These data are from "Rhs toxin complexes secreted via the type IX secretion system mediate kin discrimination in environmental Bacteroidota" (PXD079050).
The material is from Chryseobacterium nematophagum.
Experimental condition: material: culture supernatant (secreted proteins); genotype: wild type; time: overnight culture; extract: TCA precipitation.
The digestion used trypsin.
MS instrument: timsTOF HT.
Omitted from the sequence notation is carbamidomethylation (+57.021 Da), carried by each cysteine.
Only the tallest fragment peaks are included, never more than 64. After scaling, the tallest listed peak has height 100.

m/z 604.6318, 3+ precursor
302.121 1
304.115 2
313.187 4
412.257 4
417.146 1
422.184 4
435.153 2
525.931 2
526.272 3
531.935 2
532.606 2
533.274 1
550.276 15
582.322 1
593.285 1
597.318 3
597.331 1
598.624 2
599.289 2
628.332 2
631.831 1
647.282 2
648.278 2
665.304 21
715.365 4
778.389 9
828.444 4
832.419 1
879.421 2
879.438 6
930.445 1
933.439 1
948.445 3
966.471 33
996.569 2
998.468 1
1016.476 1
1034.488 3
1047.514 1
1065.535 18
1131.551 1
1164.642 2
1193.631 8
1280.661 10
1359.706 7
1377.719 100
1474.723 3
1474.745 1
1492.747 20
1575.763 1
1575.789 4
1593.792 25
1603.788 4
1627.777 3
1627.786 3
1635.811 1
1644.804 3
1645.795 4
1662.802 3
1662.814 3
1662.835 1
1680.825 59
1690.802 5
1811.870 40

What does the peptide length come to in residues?
It contains 16 residues.

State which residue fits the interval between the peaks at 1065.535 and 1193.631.
A residue mass of 128.095, that of lysine (K), matches the observed gap of 128.096.

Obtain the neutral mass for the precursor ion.
Taking the proton mass 1.00728 off the m/z and then multiplying by 3 gives 1810.874 Da.

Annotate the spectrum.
{"b3-H2O": 302.12, "internal STD": 304.12, "internal PSK": 313.19, "internal PSKV": 412.26, "b4-H2O": 417.15, "y3": 422.18, "b4": 435.15, "y14+++": 531.94, "y9++": 533.27, "y4": 550.28, "y10++": 597.32, "p-H2O+++": 598.62, "y11-H2O++": 631.83, "y5-NH3": 648.28, "y5": 665.30, "y6": 778.39, "y7": 879.44, "b9": 933.44, "y8": 966.47, "b10-H2O": 1016.48, "b10": 1034.49, "y9-H2O": 1047.51, "y9": 1065.54, "y10": 1193.63, "y11": 1280.66, "y12-H2O": 1359.71, "y12": 1377.72, "y13-H2O": 1474.72, "y13": 1492.75, "y14-H2O": 1575.79, "y14": 1593.79, "y15-H2O": 1662.81, "y15": 1680.83, "p": 1811.87}

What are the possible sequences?
MSTDPSKVSTIDKCSR
Confidence: 99%